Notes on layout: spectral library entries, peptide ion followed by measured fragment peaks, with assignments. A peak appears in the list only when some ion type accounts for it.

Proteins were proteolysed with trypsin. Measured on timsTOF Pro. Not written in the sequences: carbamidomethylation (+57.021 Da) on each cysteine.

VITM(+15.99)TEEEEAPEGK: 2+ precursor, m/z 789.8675
- m/z=296.195; height=75; label=b3-H2O
- m/z=314.205; height=175; label=b3
- m/z=333.175; height=49; label=y3
- m/z=412.216; height=79; label=y4-H2O
- m/z=430.227; height=1000; label=y4
- m/z=501.264; height=373; label=y5
- m/z=612.296; height=70; label=y6-H2O
- m/z=630.306; height=239; label=y6
- m/z=741.338; height=56; label=y7-H2O
- m/z=759.350; height=379; label=y7
- m/z=870.380; height=59; label=y8-H2O
- m/z=888.392; height=503; label=y8
- m/z=999.427; height=82; label=y9-H2O
- m/z=1017.434; height=401; label=y9
- m/z=1131.476; height=908; label=b10-H2O
- m/z=1247.492; height=32; label=y11-H2O
ID confidence: firm

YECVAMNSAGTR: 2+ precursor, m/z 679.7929
- m/z=293.109; height=51; label=b2
- m/z=404.221; height=53; label=y4
- m/z=453.144; height=301; label=b3
- m/z=462.184; height=72; label=int CVAM
- m/z=491.263; height=202; label=y5
- m/z=588.270; height=51; label=y6-NH3
- m/z=605.297; height=99; label=y6
- m/z=736.341; height=583; label=y7
- m/z=790.346; height=62; label=y8-NH3
- m/z=807.374; height=1000; label=y8
- m/z=906.444; height=459; label=y9
- m/z=1066.469; height=243; label=y10
- m/z=1195.522; height=48; label=y11
- m/z=1196.524; height=49; label=y11 isotope
ID confidence: firm

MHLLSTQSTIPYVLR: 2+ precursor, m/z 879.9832
- m/z=269.105; height=94; label=b2
- m/z=382.188; height=142; label=b3
- m/z=467.279; height=21; label=a4
- m/z=495.272; height=91; label=b4
- m/z=564.293; height=26; label=b5-H2O
- m/z=580.329; height=12; label=y10-H2O++
- m/z=582.304; height=41; label=b5
- m/z=630.357; height=26; label=y5-NH3
- m/z=647.386; height=170; label=y5
- m/z=665.337; height=27; label=b6-H2O
- m/z=683.353; height=32; label=b6
- m/z=760.468; height=28; label=y6
- m/z=793.401; height=15; label=b7-H2O
- m/z=811.412; height=41; label=b7
- m/z=861.519; height=43; label=y7
- m/z=948.550; height=72; label=y8
- m/z=981.482; height=12; label=b9-H2O
- m/z=999.493; height=24; label=b9
- m/z=1076.603; height=70; label=y9
- m/z=1094.563; height=20; label=b10-H2O
- m/z=1112.574; height=17; label=b10
- m/z=1177.652; height=70; label=y10
- m/z=1264.683; height=108; label=y11
- m/z=1377.772; height=72; label=y12
- m/z=1490.845; height=24; label=y13
- m/z=1627.915; height=86; label=y14
- m/z=1758.952; height=1000; label=precursor
ID confidence: firm